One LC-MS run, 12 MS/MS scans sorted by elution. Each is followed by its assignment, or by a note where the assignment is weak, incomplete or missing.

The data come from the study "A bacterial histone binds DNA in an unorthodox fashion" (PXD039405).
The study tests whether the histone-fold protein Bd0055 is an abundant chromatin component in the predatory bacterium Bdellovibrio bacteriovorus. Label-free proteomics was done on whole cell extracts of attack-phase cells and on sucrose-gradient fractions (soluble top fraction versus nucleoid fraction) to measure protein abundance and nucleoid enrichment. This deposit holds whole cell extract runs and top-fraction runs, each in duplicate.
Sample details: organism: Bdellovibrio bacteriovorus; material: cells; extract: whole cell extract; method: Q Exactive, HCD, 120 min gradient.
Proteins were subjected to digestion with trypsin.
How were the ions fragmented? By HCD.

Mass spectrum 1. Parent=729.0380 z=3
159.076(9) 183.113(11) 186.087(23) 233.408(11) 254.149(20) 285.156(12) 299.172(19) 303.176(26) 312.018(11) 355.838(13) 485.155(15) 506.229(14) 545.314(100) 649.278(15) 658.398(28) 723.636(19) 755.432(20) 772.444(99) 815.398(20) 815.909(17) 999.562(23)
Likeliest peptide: ASIGQVGNTDNENINLGK[Carbamidomethyl]AGR, probability 40%
Precursor neutral mass: 2184.092 Da
Annotation:
y3+: 303.18
y5+: 545.31
y6+: 658.40
y7+: 772.44
y9+: 999.56
y15++: 815.40
b2+: 159.08
b3-H2O+: 254.15
int GQ: 186.09
int GQV: 285.16
int IGQ: 299.17

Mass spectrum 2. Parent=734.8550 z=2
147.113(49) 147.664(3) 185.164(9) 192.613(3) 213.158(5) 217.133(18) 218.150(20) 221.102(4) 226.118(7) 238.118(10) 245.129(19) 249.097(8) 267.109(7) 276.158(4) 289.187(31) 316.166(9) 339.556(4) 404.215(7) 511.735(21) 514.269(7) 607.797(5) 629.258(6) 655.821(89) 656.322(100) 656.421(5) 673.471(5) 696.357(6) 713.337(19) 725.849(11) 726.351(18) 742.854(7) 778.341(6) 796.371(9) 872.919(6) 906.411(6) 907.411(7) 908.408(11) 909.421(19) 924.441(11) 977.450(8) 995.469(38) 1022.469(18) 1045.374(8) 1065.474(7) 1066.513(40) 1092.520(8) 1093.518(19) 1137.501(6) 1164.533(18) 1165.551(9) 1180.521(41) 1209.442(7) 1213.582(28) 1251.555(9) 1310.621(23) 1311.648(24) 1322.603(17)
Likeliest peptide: GTPFAAQVAAEDAAK with a sodium ion in place of a proton (+21.982 Da) (unlocalised), probability 90%
Precursor neutral mass: 1467.695 Da
Annotation:
y1+: 147.11
y2+: 218.15
y3+: 289.19
y4+: 404.22
y8+: 796.37
y9+: 924.44
y10+: 995.47
y11+: 1066.51
y12+: 1213.58
y13+: 1310.62
y13++: 655.82
b12+: 1180.52
b13+: 1251.56
b14+: 1322.60
y9-NH3+: 907.41
b3-H2O+: 238.12
precursor-H2O++: 725.85
precursor-NH3++: 726.35
int PF-CO: 217.13
int PF: 245.13
int PFA: 316.17
y13++ isotope: 656.32

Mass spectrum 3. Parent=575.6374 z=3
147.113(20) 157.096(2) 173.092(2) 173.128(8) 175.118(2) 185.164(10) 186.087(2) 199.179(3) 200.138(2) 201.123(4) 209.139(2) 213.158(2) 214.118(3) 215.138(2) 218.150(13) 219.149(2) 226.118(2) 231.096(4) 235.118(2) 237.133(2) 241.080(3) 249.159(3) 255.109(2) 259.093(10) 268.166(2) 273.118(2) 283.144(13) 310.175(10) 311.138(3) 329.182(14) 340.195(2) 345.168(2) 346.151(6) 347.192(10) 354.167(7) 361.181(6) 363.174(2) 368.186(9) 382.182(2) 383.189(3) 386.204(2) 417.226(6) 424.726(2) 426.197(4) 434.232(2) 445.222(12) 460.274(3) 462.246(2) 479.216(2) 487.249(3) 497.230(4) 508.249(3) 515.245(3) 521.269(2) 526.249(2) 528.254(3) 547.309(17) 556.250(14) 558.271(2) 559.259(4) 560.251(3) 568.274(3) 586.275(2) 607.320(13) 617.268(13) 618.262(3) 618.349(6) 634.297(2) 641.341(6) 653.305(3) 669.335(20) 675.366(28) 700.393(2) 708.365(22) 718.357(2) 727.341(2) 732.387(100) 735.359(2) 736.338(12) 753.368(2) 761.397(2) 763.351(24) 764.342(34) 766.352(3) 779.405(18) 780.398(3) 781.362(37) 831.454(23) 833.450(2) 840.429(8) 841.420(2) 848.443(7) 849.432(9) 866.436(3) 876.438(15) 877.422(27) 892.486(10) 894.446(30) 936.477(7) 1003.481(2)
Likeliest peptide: QPHVN[Deamidated]GFLVGGASLEAK, probability 95%
Explained intensity: 61%
Bonds covered: 14 of 16
Precursor neutral mass: 1723.890 Da
Annotation:
y1+: 147.11
y2+: 218.15
y3+: 347.19
y4+: 460.27
y5+: 547.31
y6+: 618.35
y7+: 675.37
y8+: 732.39
y9+: 831.45
b2+: 226.12
b3+: 363.17
b4+: 462.25
b6+: 634.30
b7+: 781.36
b8+: 894.45
y2-H2O+: 200.14
y2-NH3+: 201.12
y3-H2O+: 329.18
b3-H2O+: 345.17
b3-NH3+: 346.15
b4-NH3+: 445.22
b5-H2O+: 559.26
b5-NH3+: 560.25
b6-NH3+: 617.27
b7-H2O+: 763.35
b7-NH3+: 764.34
b7-H2O++: 382.18
b8-H2O+: 876.44
b8-NH3+: 877.42
a7+: 753.37
int VG: 157.10
int LV-CO: 185.16
int GGA: 186.09
int HV-CO: 209.14
int LV: 213.16
int VGG: 214.12
int PH: 235.12
int HV: 237.13
int GGAS: 273.12
int PHVN[Deamidated]GF: 653.31

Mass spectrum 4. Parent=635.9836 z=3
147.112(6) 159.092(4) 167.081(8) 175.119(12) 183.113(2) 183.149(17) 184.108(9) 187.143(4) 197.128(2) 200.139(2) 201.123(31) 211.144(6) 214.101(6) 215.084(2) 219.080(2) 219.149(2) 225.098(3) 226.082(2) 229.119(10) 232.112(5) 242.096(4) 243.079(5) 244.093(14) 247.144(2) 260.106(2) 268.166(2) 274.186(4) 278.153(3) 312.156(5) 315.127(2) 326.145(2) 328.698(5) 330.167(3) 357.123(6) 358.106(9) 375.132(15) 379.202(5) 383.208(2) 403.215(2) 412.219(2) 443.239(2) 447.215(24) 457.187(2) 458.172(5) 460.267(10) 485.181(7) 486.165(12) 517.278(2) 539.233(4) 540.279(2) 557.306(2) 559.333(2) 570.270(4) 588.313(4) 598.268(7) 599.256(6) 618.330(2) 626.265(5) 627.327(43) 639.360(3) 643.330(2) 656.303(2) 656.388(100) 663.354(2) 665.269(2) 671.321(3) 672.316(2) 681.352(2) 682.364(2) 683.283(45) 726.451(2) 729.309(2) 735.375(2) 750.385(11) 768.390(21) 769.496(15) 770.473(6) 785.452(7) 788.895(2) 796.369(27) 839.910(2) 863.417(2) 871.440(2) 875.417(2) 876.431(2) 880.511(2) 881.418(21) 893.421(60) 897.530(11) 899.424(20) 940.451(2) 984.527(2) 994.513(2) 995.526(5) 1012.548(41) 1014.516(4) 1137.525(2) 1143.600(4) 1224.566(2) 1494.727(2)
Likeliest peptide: DLTLTHSMIPLGSC[Carbamidomethyl]TMK selected as M+1, probability 70%; else DITLTHSMIPLGSC[Carbamidomethyl]TMK selected as M+1, probability 25%
Precursor neutral mass: 1904.929 Da (M+1 peak)
Annotation, taking the likeliest candidate:
y1+: 147.11
y2+: 278.15
y3+: 379.20
y4+: 539.23
y5+: 626.27
y6+: 683.28
y7+: 796.37
y8+: 893.42
y8++: 447.22
y11+: 1224.57
b2+: 229.12
b3+: 330.17
b6+: 681.35
b7+: 768.39
b8+: 899.42
y6-H2O+: 665.27
y8-H2O+: 875.42
y12-H2O++: 672.32
b3-H2O+: 312.16
b6-H2O+: 663.35
b7-H2O+: 750.39
b8-H2O+: 881.42
b9-H2O+: 994.51
a2+: 201.12
int PLG: 268.17
int THS: 326.15
int THSM: 457.19

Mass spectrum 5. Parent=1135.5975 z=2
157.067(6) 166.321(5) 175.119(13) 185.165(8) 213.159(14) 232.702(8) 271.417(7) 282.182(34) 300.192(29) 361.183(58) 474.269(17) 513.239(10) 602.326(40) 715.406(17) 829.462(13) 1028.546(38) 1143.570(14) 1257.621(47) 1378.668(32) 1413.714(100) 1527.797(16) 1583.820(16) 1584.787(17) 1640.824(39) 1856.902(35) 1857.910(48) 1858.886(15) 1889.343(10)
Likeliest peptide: VISISEGGLGVNDAQNLQIGER selected as M+1, probability 99%
Explained intensity: 82%
Bonds covered: 15 of 21
Precursor neutral mass: 2269.180 Da (M+1 peak)
Annotation:
y1+: 175.12
y3+: 361.18
y4+: 474.27
y5+: 602.33
y6+: 715.41
y7+: 829.46
y9+: 1028.55
y10+: 1143.57
y11+: 1257.62
y13+: 1413.71
y15+: 1583.82
y16+: 1640.82
y18+: 1856.90
b2+: 213.16
b3+: 300.19
b3-H2O+: 282.18
a2+: 185.17
y18+ isotope: 1857.91

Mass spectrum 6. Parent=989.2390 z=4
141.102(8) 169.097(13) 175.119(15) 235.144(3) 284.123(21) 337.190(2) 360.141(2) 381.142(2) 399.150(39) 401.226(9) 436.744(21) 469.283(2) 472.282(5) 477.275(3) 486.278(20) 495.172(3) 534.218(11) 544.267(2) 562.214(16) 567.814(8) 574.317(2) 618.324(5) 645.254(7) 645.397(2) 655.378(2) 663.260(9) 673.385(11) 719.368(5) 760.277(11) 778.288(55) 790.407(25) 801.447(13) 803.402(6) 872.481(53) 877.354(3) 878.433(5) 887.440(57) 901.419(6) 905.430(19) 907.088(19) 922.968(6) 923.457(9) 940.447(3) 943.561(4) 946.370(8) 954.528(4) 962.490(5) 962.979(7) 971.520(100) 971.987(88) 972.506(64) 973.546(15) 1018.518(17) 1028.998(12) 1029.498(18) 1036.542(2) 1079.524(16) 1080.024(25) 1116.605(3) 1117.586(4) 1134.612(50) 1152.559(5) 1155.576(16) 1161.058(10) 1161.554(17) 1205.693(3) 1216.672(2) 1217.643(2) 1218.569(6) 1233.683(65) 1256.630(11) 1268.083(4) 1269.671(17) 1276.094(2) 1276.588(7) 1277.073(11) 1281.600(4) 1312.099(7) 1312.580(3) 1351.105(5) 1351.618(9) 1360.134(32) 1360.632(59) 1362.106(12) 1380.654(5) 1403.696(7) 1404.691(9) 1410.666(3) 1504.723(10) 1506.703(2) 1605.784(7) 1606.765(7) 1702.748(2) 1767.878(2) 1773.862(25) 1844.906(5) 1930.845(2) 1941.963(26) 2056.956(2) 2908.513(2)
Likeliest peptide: KGSITSVQAVYVPADDYTDPAPATTFTHLDATTNLDR selected as M+2, probability 99%
Explained intensity: 65%
Bonds covered: 26 of 36
Precursor neutral mass: 3952.927 Da (M+2 peak)
Annotation:
y1+: 175.12
y5+: 618.32
y6+: 719.37
y7+: 790.41
y8+: 905.43
y9+: 1018.52
y10+: 1155.58
y11+: 1256.63
y12+: 1403.70
y13+: 1504.72
y14+: 1605.78
y14++: 803.40
y16+: 1773.86
y16++: 887.44
y17+: 1844.91
y17++: 922.97
y18+: 1941.96
y19++: 1029.00
y20++: 1079.52
y21++: 1161.06
y22++: 1218.57
y23++: 1276.09
y25++: 1360.13
y25+++: 907.09
b6+: 574.32
b7+: 673.39
b8+: 801.45
b8++: 401.23
b9+: 872.48
b9++: 436.74
b10++: 486.28
b11+: 1134.61
b11++: 567.81
b12+: 1233.68
y16-H2O++: 878.43
y18-H2O++: 962.49
y18-NH3++: 962.98
y25-H2O++: 1351.11
y25-NH3++: 1351.62
b2-NH3+: 169.10
b5-H2O+: 469.28
b5-H2O++: 235.14
b7-H2O+: 655.38
b10-NH3+: 954.53
b10-H2O++: 477.28
b11-H2O+: 1116.61
b11-NH3+: 1117.59
b12-NH3+: 1216.67
a7+: 645.40
a12+: 1205.69
int PAD: 284.12
int PADD: 399.15
int DDYT: 495.17
int PADDY: 562.21
int PADDYT: 663.26
y19++ isotope: 1029.50
y20++ isotope: 1080.02
y21++ isotope: 1161.55
y23++ isotope: 1276.59
y25++ isotope: 1360.63
y12+ isotope: 1404.69

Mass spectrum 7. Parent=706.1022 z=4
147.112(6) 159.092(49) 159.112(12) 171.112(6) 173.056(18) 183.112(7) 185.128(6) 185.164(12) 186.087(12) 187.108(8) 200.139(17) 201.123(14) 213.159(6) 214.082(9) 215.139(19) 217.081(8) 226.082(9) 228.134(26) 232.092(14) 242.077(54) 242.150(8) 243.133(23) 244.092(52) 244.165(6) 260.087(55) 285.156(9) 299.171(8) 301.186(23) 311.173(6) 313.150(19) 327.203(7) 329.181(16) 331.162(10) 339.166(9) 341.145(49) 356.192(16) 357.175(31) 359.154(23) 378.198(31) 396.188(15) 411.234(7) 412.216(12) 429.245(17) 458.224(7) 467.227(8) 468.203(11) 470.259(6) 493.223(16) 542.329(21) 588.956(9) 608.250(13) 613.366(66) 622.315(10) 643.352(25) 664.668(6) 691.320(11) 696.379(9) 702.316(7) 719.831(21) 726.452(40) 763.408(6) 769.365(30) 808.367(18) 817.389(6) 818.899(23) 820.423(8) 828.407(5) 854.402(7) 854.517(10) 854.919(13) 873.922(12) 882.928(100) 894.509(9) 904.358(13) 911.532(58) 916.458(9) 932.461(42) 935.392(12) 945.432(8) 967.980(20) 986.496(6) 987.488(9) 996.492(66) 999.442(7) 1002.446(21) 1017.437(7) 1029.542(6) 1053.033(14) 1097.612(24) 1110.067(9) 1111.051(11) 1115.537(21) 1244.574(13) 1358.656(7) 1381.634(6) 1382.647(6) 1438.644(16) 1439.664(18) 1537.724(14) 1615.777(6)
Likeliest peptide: DGSVIENLGAVGAVVGHELGHSIDDSGSK selected as M+2, probability 99%
Explained intensity: 62%
Bonds covered: 21 of 28
Precursor neutral mass: 2820.380 Da (M+2 peak)
Annotation:
y1+: 147.11
y4+: 378.20
y5+: 493.22
y6+: 608.25
y8+: 808.37
y9+: 945.43
y10+: 1002.45
y11+: 1115.54
y12+: 1244.57
y13+: 1381.63
y13++: 691.32
y14+: 1438.64
y14++: 719.83
y15+: 1537.72
y15++: 769.37
y16++: 818.90
y18++: 882.93
y18+++: 588.96
y19++: 932.46
y20++: 967.98
y21++: 996.49
y21+++: 664.67
y22++: 1053.03
b2+: 173.06
b3+: 260.09
b4+: 359.15
b8+: 828.41
y18-H2O++: 873.92
y21-H2O++: 987.49
b3-H2O+: 242.08
b4-H2O+: 341.15
a3+: 232.09
a4+: 331.16
int SV-CO: 159.11
int LG: 171.11
int SI-H2O: 183.11
int VI-CO: 185.16
int SV: 187.11
int NL-CO: 200.14
int SI: 201.12
int VI: 213.16
int IE-CO: 215.14
int EN-H2O: 226.08
int NL: 228.13
int LGA: 242.15
int IE: 243.13
int EN: 244.09
int NLG: 285.16
int AVGA: 299.17
int VGAV: 327.20
int IEN-H2O: 339.17
int NLGA: 356.19
int IEN: 357.18
int IENL: 470.26
y13+ isotope: 1382.65

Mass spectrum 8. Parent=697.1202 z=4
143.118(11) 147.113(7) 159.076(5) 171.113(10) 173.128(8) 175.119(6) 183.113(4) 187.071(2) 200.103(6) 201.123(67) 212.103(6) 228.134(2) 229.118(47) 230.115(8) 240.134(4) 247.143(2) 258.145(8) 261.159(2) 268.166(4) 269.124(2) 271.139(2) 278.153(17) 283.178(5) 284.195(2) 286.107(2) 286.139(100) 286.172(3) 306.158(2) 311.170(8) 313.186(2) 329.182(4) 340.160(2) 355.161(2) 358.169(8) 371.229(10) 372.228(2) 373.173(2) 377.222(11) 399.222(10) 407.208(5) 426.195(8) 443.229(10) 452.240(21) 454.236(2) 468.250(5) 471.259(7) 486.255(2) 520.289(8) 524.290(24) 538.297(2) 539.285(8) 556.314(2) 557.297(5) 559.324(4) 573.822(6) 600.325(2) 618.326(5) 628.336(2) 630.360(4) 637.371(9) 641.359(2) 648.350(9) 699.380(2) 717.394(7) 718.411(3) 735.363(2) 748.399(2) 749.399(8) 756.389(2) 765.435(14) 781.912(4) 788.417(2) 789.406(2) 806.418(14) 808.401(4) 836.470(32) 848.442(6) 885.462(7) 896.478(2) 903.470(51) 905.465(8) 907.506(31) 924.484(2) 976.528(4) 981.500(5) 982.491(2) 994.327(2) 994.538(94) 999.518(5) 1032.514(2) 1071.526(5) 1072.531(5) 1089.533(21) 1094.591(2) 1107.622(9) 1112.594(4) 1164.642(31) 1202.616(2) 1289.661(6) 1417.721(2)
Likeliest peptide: GATVNLGETVGIIAAQSIGEPGTQLTMR selected as M+1, probability 99%
Explained intensity: 29%
Bonds covered: 19 of 27
Precursor neutral mass: 2784.452 Da (M+1 peak)
Annotation:
y1+: 175.12
y2+: 306.16
y3+: 407.21
y4+: 520.29
y5+: 648.35
y6+: 749.40
y7+: 806.42
y8+: 903.47
y8++: 452.24
y9+: 1032.51
y10+: 1089.53
y11+: 1202.62
y12+: 1289.66
y13+: 1417.72
b3+: 230.12
b4+: 329.18
b5+: 443.23
b6+: 556.31
b11+: 999.52
b12+: 1112.59
y7-H2O+: 788.42
y7-NH3+: 789.41
y8-H2O+: 885.46
y10-H2O+: 1071.53
b3-H2O+: 212.10
b4-H2O+: 311.17
b5-NH3+: 426.20
b6-H2O+: 538.30
b6-NH3+: 539.29
b10-H2O+: 924.48
b11-H2O+: 981.50
b11-NH3+: 982.49
b12-H2O+: 1094.59
int TVG-H2O: 240.13
int TVG: 258.15
int AAQ: 271.14
int GII: 284.20
int TVGI: 371.23
y10-H2O+ isotope: 1072.53

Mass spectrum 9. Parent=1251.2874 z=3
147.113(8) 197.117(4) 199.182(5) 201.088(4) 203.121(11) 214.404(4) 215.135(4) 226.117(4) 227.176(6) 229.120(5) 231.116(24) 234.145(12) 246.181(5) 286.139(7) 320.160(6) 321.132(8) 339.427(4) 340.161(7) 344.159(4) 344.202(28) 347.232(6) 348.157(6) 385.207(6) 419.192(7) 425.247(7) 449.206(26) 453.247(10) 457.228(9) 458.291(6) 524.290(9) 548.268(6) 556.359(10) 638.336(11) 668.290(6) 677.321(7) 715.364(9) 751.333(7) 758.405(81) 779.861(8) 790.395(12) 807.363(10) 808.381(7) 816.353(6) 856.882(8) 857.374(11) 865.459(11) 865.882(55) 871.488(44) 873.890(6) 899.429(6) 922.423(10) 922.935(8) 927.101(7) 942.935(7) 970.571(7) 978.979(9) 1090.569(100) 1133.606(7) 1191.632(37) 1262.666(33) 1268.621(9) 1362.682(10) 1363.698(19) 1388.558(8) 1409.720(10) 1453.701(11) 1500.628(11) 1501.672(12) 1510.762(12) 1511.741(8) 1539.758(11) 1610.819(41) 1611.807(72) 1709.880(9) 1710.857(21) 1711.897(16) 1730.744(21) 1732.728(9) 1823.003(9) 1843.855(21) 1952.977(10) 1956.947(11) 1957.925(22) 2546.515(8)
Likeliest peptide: MVILVDDEDRENEGDLILAAEFATPQNINFMVK selected as M+2, probability 99%
Explained intensity: 45%
Bonds covered: 17 of 32
Precursor neutral mass: 3750.840 Da (M+2 peak)
Annotation:
y1+: 147.11
y2+: 246.18
y4+: 524.29
y5+: 638.34
y7+: 865.46
y9+: 1090.57
y10+: 1191.63
y11+: 1262.67
y12+: 1409.72
b2+: 231.12
b3+: 344.20
b5+: 556.36
b13++: 779.86
b14++: 808.38
b15+: 1730.74
b15++: 865.88
b16+: 1843.86
b16++: 922.42
b17+: 1956.95
b17++: 978.98
b15-H2O++: 856.88
b15-NH3++: 857.37
a2+: 203.12
int GDL: 286.14
int FAT: 320.16
int PQN: 340.16
int AEF: 348.16
int LAAE: 385.21
int AAEF: 419.19
int EFAT: 449.21
int PQNI: 453.25

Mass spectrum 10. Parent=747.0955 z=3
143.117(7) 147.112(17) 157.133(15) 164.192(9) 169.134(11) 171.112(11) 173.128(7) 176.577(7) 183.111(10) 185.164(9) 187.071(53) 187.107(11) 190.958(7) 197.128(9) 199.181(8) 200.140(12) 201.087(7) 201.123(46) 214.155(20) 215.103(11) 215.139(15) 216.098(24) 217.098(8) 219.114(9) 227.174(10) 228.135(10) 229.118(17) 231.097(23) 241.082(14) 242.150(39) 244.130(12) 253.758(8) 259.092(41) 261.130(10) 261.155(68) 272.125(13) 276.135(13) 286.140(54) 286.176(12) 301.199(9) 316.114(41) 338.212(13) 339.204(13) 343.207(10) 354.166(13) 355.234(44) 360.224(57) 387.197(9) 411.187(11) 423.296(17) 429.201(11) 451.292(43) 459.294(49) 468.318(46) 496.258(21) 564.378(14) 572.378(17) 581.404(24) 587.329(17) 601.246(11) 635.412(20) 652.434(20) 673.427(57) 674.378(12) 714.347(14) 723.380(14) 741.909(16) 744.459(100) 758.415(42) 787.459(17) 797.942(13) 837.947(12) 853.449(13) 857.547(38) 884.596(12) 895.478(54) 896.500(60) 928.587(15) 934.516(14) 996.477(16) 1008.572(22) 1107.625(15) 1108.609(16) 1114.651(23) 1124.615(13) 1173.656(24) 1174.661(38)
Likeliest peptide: QLLIIAEDVEGEALATLVVNK selected as M+1, probability 99%
Explained intensity: 59%
Bonds covered: 16 of 20
Precursor neutral mass: 2238.265 Da (M+1 peak)
Annotation:
y1+: 147.11
y2+: 261.16
y3+: 360.22
y4+: 459.29
y5+: 572.38
y6+: 673.43
y7+: 744.46
y8+: 857.55
y9+: 928.59
y11+: 1114.65
b2+: 242.15
b3+: 355.23
b4+: 468.32
b5+: 581.40
b6+: 652.43
b8+: 896.50
b10+: 1124.62
y2-NH3+: 244.13
b3-NH3+: 338.21
b4-NH3+: 451.29
b5-NH3+: 564.38
b6-NH3+: 635.41
a2+: 214.16
int EG: 187.07
int DV-CO: 187.11
int TL-H2O: 197.13
int LL-CO: 199.18
int AE: 201.09
int VE-CO: 201.12
int DV: 215.10
int TL: 215.14
int LL: 227.17
int VE: 229.12
int VEG: 286.14
int LAT: 286.18
int AED: 316.11
int IAED: 429.20

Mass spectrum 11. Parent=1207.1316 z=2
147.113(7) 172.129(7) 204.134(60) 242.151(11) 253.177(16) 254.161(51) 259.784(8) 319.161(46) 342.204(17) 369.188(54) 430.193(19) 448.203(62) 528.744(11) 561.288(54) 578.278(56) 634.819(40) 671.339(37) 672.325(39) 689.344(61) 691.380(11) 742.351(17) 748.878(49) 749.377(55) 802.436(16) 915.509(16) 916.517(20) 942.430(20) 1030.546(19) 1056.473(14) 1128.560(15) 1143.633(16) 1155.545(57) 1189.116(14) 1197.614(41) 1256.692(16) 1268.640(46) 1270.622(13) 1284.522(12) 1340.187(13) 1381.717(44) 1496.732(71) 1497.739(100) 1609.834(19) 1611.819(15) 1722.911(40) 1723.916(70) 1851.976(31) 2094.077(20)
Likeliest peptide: RPDIMEAENVLLDLIQLEDGK selected as M+2, probability 99%
Explained intensity: 88%
Bonds covered: 16 of 20
Precursor neutral mass: 2412.249 Da (M+2 peak)
Annotation:
y1+: 147.11
y2+: 204.13
y3+: 319.16
y4+: 448.20
y5+: 561.29
y6+: 689.34
y7+: 802.44
y8+: 915.51
y9+: 1030.55
y10+: 1143.63
y11+: 1256.69
b2+: 254.16
b3+: 369.19
b6+: 742.35
b8+: 942.43
b9+: 1056.47
b10+: 1155.55
b10++: 578.28
b11+: 1268.64
b11++: 634.82
b12+: 1381.72
b13+: 1496.73
b13++: 748.88
b14+: 1609.83
b15+: 1722.91
y4-H2O+: 430.19
y6-H2O+: 671.34
y6-NH3+: 672.33
precursor-NH3++: 1197.61
int IQ: 242.15
int LLD: 342.20
b13++ isotope: 749.38
y8+ isotope: 916.52
b13+ isotope: 1497.74
b15+ isotope: 1723.92

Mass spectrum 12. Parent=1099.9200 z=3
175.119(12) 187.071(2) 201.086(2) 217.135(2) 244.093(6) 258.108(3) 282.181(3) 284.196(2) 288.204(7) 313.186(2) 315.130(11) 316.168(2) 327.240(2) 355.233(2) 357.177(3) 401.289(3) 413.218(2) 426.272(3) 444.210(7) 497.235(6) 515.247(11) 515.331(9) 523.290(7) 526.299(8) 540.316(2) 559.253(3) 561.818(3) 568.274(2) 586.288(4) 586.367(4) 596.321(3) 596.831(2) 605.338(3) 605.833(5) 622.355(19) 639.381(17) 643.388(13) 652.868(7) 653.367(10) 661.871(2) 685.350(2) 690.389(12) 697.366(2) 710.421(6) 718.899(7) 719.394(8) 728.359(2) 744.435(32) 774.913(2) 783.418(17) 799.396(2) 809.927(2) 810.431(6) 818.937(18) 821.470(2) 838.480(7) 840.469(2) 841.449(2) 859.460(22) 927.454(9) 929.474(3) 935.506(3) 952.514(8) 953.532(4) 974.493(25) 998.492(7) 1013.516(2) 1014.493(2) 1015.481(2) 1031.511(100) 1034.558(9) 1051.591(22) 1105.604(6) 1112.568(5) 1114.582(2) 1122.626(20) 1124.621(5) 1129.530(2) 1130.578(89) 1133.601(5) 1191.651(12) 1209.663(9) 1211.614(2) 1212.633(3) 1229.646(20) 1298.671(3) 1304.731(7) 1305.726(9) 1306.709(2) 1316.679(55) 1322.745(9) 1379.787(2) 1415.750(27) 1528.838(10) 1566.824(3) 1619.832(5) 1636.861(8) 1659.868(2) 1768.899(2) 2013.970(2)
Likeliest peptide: LGLAANVAQNVASLGGEAMLVSVVGDDTGANLLR selected as M+2, probability 99%
Explained intensity: 76%
Bonds covered: 28 of 33
Precursor neutral mass: 3296.738 Da (M+2 peak)
Annotation:
y1+: 175.12
y2+: 288.20
y3+: 401.29
y4+: 515.33
y5+: 586.37
y6+: 643.39
y7+: 744.44
y8+: 859.46
y9+: 974.49
y10+: 1031.51
y11+: 1130.58
y12+: 1229.65
y13+: 1316.68
y14+: 1415.75
y15+: 1528.84
y16+: 1659.87
b3+: 284.20
b4+: 355.23
b5+: 426.27
b6+: 540.32
b7+: 639.38
b8+: 710.42
b9+: 838.48
b10+: 952.51
b11+: 1051.59
b12+: 1122.63
b13+: 1209.66
b14+: 1322.75
b18+: 1636.86
y8-H2O+: 841.45
y10-NH3+: 1014.49
y11-H2O+: 1112.57
y12-NH3+: 1212.63
y13-H2O+: 1298.67
b6-NH3+: 523.29
b7-NH3+: 622.36
b10-NH3+: 935.51
b11-NH3+: 1034.56
b12-NH3+: 1105.60
b13-H2O+: 1191.65
b14-H2O+: 1304.73
b14-NH3+: 1305.73
b18-NH3+: 1619.83
a4+: 327.24
int GE: 187.07
int EA: 201.09
int GGE: 244.09
int GEA: 258.11
int GLAA: 313.19
int GGEA: 315.13
int AML: 316.17
int LGGE: 357.18